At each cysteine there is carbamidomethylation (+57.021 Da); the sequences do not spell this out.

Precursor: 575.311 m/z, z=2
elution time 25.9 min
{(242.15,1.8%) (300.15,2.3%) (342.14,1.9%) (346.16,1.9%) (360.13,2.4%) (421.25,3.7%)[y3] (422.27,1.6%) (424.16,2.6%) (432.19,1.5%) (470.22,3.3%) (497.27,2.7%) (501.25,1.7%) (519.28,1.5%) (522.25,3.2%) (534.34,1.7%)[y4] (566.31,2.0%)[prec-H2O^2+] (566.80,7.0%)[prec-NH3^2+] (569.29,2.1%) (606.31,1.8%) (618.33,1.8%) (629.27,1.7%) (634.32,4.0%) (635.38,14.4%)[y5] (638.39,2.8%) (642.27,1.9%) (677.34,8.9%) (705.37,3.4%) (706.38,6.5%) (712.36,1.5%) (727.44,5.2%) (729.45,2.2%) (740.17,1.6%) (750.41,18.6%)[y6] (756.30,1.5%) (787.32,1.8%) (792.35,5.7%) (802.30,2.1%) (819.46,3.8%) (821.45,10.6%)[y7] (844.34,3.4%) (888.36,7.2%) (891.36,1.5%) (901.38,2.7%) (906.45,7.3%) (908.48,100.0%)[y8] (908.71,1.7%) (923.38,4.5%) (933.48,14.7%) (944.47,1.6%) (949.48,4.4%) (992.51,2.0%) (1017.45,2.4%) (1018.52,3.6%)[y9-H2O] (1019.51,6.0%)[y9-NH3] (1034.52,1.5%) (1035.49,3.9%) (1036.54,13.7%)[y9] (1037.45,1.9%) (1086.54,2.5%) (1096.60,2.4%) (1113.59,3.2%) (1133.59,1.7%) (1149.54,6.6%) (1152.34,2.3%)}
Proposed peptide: IQSADTLFVR
Probability correct: 99%
Formula: C51H84N14O16 | Share of listed intensity explained: 52% | From protein: Probable endonuclease LCL3 (PDIGIT_LOCUS14342, A0A9W4XR30)

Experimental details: Sample origin: Periconia digitata. Sample details: strain: Y3 (CNCM I-4278); material: mycelium. Enzyme used for proteolysis: trypsin. The mass spectrometer was timsTOF Pro.